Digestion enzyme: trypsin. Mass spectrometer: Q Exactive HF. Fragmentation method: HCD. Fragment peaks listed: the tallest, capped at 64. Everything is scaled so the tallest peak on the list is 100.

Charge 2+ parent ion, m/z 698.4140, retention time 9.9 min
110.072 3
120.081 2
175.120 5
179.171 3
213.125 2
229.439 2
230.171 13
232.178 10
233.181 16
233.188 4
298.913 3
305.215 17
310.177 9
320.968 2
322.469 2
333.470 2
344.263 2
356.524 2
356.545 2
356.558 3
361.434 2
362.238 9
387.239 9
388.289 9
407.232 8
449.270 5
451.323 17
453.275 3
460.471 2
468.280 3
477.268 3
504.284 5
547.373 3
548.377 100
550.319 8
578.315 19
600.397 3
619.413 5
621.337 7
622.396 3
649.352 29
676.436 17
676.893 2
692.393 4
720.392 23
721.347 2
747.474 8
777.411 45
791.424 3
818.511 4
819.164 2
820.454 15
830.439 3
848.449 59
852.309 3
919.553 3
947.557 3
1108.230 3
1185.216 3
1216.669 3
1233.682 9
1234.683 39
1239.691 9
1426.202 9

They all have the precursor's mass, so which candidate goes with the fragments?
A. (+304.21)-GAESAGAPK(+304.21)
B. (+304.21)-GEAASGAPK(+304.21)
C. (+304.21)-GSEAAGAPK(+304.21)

C, that is, (+304.21)-GSEAAGAPK(+304.21). For the b and y ions, the match counts are 10 for A, 9 for B and 14 for C.

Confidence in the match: confident, 99%
Ions assigned:
548.377 y2
848.449 b7
777.411 b6
649.352 b4
720.392 b5
578.315 b3
676.436 y4
305.215 tag ion
451.323 y1
820.454 a7
362.238 b1
550.319 a3
747.474 y5
449.270 b2
619.413 y3
818.511 y6
692.393 a5
830.439 b7-H2O
947.557 y7